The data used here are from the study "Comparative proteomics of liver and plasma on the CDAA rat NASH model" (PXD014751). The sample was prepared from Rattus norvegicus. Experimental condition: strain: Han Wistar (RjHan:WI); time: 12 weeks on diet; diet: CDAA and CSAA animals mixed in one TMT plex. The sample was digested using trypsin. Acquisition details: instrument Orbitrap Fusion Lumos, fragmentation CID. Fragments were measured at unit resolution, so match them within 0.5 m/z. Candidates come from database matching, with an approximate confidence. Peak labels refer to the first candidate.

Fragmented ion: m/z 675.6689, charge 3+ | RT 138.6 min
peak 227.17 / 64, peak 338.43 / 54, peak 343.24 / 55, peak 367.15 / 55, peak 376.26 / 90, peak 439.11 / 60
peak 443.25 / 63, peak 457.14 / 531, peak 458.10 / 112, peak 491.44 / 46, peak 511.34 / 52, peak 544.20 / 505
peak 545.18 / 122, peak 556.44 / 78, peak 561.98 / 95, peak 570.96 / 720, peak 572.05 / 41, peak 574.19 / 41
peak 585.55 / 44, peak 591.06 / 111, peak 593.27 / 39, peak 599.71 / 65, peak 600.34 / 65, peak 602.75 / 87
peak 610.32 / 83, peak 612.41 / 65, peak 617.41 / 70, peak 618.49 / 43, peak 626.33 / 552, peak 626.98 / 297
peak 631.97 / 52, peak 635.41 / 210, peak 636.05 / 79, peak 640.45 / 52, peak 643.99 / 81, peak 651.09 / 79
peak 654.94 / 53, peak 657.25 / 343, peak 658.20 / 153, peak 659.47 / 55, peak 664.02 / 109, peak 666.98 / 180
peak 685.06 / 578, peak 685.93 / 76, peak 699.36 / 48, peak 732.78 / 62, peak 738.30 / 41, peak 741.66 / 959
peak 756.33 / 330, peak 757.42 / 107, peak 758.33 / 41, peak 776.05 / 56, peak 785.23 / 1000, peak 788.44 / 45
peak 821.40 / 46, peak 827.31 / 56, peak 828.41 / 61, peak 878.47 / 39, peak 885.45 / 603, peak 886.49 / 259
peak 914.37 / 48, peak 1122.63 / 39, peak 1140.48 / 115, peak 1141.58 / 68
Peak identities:
457.14 → y4
544.20 → y5
657.25 → y6
756.33 → y7
827.31 → y8
914.37 → y9
1140.48 → y11
570.96 → y11(2+)
664.02 → y13(2+)
343.24 → b1
511.34 → b3
612.41 → b4
699.36 → b5
885.45 → b7
556.44 → b9(2+)
685.06 → b12(2+)
741.66 → b13(2+)
785.23 → b14(2+)
439.11 → y4-18
738.30 → y7-18
591.06 → b10-18(2+)
626.33 → b11-18(2+) or y12-18(2+)
635.41 → y12(2+) or b11(2+)
458.10 → y4+i
545.18 → y5+i
658.20 → y6+i
757.42 → y7+i
886.49 → b7+i
1141.58 → y11+i
Candidates: {"[+229.1629]-LPATSGEPESAVISN[+0.9840]GEH": 0.85}
Modifications: a TMT 6/10/11-plex tag on the N-terminus and deamidation on N15
Molecular formula: C83[13C]4H138N21[15N]O33
Explained intensity: 77%
Bond coverage: 11 of 17
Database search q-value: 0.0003
Protein match: Hydroxymethylglutaryl-CoA synthase, cytoplasmic (Hmgcs1, P17425)